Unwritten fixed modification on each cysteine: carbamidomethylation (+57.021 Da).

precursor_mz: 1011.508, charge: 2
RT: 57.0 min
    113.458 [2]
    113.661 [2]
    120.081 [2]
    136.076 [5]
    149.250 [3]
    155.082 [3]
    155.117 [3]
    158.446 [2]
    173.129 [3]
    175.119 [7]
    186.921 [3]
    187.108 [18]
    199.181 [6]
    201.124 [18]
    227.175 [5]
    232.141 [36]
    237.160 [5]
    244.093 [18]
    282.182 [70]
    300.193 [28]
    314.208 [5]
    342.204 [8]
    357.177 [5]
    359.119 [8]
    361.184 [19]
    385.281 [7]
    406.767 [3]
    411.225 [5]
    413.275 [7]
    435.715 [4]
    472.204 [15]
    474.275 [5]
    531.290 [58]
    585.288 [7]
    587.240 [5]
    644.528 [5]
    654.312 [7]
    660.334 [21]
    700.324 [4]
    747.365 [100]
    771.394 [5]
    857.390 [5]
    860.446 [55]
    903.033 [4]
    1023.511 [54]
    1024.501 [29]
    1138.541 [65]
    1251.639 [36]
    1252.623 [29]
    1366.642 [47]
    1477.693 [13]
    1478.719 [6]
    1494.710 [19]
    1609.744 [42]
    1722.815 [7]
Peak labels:
175.119	y1
232.141	y2
361.184	y3
474.275	y4
531.290	y5
660.334	y6
747.365	y7
860.446	y8
1023.511	y9
1138.541	y10
1251.639	y11
1366.642	y12
1494.710	y13
1609.744	y14
1722.815	y15
187.108	b2
300.193	b3
413.275	b4
771.394	b7
1477.693	y13-NH3
282.182	b3-H2O
385.281	a4
173.129	internal SI-CO
199.181	internal IL-CO
201.124	internal SI
227.175	internal IL
244.093	internal DQ
314.208	internal SIL
342.204	internal ILD
357.177	internal LDQ
359.119	internal DQD
472.204	internal LDQD
136.076	imm Y
Top candidate: VSILDQDLDYLSEGLEGR
Estimated probability: 0.99
Modified residues: none | Molecular formula: C87H140N22O33 | Calculated monoisotopic mass: 2020.9953 Da | Share of listed intensity explained: 86% | Bond coverage: 16 of 17 | From protein: Oxidative stress-induced growth inhibitor 1 (OSGIN1, Q9UJX0) | Residues: 63-80 | Protein's organism: Homo sapiens

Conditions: Source species: Homo sapiens. Precursor fragmentation: HCD.